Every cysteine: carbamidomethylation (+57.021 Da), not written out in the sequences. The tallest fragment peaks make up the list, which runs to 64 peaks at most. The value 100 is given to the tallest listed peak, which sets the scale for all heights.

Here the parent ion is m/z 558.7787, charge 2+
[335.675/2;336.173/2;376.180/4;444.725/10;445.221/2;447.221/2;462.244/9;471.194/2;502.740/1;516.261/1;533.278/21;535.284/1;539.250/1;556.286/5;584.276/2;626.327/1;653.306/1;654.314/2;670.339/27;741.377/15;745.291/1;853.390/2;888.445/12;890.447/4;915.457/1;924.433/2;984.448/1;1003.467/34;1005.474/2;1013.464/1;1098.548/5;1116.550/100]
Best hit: IDFAHATWR
Chance of being right: 99%
Alternatives: none close
Modified residues: none
Formula: C52H73N15O13
Calculated mass: 1115.5512 Da
Bond coverage: 6 of 8
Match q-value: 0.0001
Protein: Kinase (PDIGIT_LOCUS1936, A0A9W4XHN9)
Residues: 300-308
Species: Periconia digitata
Neutral mass: 1115.543 Da
Termini: one end was not made by the enzyme
Fragment assignments: 335.675 [y5++] | 376.180 [b3] | 444.725 [y7++] | 445.221 [y3-NH3] | 447.221 [b4] | 462.244 [y3] | 471.194 [int DFAH] | 516.261 [y4-NH3] | 533.278 [y4] | 556.286 [a5] | 584.276 [b5] | 653.306 [y5-NH3] | 670.339 [y5] | 741.377 [y6] | 888.445 [y7] | 924.433 [b8-H2O] | 1003.467 [y8] | 1116.550 [p]

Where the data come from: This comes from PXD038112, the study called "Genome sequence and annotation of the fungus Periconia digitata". Sample from Periconia digitata. Conditions of this sample: strain: Y3 (CNCM I-4278); material: mycelium. The peptides result from digestion with trypsin. The mass spectrometer used for acquisition was timsTOF Pro.